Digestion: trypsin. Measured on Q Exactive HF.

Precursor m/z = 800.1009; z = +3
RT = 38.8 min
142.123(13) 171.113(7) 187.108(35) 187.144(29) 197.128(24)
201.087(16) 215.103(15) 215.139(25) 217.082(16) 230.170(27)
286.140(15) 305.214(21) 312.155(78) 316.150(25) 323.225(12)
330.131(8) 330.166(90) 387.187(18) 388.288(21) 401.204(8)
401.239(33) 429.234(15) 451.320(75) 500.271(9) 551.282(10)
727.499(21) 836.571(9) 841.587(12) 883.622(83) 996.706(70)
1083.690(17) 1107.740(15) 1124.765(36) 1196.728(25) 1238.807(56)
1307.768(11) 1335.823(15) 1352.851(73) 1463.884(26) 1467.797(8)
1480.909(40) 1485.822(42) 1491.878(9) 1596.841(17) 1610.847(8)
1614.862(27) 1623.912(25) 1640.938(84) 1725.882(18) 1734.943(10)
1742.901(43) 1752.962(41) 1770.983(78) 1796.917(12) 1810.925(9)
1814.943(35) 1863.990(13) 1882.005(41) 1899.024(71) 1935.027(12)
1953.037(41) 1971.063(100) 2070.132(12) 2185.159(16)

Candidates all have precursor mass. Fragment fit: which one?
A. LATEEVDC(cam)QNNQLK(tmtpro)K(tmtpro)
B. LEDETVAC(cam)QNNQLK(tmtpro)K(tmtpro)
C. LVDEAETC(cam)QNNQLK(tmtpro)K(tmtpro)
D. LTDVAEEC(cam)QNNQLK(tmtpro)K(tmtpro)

Select D (LTDVAEEC(cam)QNNQLK(tmtpro)K(tmtpro)). Matched ions (b and y): 8 for A, 8 for B, 8 for C and 13 for D.

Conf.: almost certain
Identified fragments: 451.320 is y1 | 883.622 is y2 | 996.706 is y3 | 1124.765 is y4 | 1238.807 is y5 | 1352.851 is y6 | 1480.909 is y7 | 1640.938 is y8 | 1899.024 is y10 | 215.139 is b2 | 330.166 is b3 | 429.234 is b4 | 500.271 is b5 | 1107.740 is y4-17 | 1335.823 is y6-17 | 1463.884 is y7-17 | 1623.912 is y8-17 | 1752.962 is y9-17 | 1882.005 is y10-17 | 1953.037 is y11-17 | 197.128 is b2-18 | 312.155 is b3-18 | 187.144 is a2 | 401.239 is a4 | 171.113 is int VA | 187.108 is int DV-28 | 201.087 is int AE | 215.103 is int DV | 217.082 is int TD | 286.140 is int DVA | 316.150 is int TDV | 330.131 is int AEE | 387.187 is int TDVA | 305.214 is tag ion